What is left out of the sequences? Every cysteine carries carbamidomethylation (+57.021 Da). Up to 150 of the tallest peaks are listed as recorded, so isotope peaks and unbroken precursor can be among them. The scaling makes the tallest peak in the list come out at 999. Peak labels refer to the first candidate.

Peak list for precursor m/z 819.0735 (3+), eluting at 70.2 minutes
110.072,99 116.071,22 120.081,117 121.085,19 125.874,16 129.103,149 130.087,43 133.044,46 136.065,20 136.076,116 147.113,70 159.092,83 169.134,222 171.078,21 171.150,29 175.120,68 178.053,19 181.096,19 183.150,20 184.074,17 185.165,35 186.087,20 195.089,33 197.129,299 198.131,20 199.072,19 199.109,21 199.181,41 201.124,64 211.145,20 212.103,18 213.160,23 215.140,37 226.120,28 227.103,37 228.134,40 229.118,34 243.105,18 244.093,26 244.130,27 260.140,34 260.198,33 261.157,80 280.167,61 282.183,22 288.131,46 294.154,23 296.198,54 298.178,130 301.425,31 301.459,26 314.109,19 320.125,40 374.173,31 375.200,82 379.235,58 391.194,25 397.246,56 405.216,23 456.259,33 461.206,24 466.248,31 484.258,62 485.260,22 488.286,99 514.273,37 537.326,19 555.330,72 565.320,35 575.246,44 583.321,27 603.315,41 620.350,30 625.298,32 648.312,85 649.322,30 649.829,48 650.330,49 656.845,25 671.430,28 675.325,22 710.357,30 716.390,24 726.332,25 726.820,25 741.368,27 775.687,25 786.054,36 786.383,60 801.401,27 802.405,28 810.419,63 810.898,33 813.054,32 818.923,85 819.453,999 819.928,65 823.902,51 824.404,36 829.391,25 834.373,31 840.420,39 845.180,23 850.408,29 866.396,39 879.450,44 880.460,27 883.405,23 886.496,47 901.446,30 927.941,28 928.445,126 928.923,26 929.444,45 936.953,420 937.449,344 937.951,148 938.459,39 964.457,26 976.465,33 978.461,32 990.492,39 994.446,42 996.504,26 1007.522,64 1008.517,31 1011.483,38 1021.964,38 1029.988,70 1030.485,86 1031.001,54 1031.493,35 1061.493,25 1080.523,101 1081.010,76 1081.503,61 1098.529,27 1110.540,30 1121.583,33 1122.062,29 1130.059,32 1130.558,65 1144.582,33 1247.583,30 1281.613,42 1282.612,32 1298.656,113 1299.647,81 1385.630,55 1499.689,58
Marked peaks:
- 147.113: y1
- 261.157: y2
- 375.200: y3
- 488.286: y4
- 603.315: y5
- 716.390: y6
- 879.450: y7
- 1007.522: y8
- 1144.582: y9
- 1298.656: y11
- 649.829: y11++
- 823.902: y14++
- 936.953: y16++
- 1029.988: y17++
- 1080.523: y18++
- 1130.059: y19++
- 786.054: y20+++
- 197.129: b2
- 296.198: b3
- 397.246: b4
- 583.321: b5
- 129.103: y1-H2O
- 130.087: y1-NH3
- 244.130: y2-NH3
- 990.492: y8-NH3
- 1281.613: y11-NH3
- 741.368: y13-H2O++
- 927.941: y16-H2O++
- 928.445: y16-NH3++
- 379.235: b4-H2O
- 565.320: b5-H2O
- 169.134: a2
- 555.330: a5
- 195.089: int(GH)
- 199.109: int(PE-CO)
- 201.124: int(VT)
- 212.103: int(NP)
- 227.103: int(PE)
- 228.134: int(IN)
- 229.118: int(LD)
- 280.167: int(PVT-H2O)
- 298.178: int(PVT)
- 374.173: int(PEF)
- 405.216: int(QYL)
- 461.206: int(PEFS)
- 484.258: int(PVTW)
- 575.246: int(PEFSN)
- 710.357: int(PVTWPE)
- 110.072: immonium H
- 120.081: immonium F
- 136.076: immonium Y
- 159.092: immonium W
- 121.085: immonium F 13C
- 198.131: b2 13C
- 485.260: int(PVTW) 13C
- 650.330: y11++ 13C
- 786.383: y20+++ 13C
- 824.404: y14++ 13C
- 880.460: y7 13C
- 937.449: y16++ 13C
- 937.951: y16++ 13C2
- 938.459: y16++ 13C3
- 1008.517: y8 13C
- 1030.485: y17++ 13C
- 1130.558: y19++ 13C
- 1282.612: y11-NH3 13C
Call: VPVTWPEFSNPGHQYLDINNK - 0.99
Calculated mass: 2454.1968 Da
Share of listed intensity explained: 55%
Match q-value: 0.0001

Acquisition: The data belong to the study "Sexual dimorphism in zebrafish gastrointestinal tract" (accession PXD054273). Species sampled: Danio rerio. Experimental condition: material: gastrointestinal tract. Peptides were produced with trypsin as the protease. Fragmentation by HCD; spectra measured on Q Exactive HF.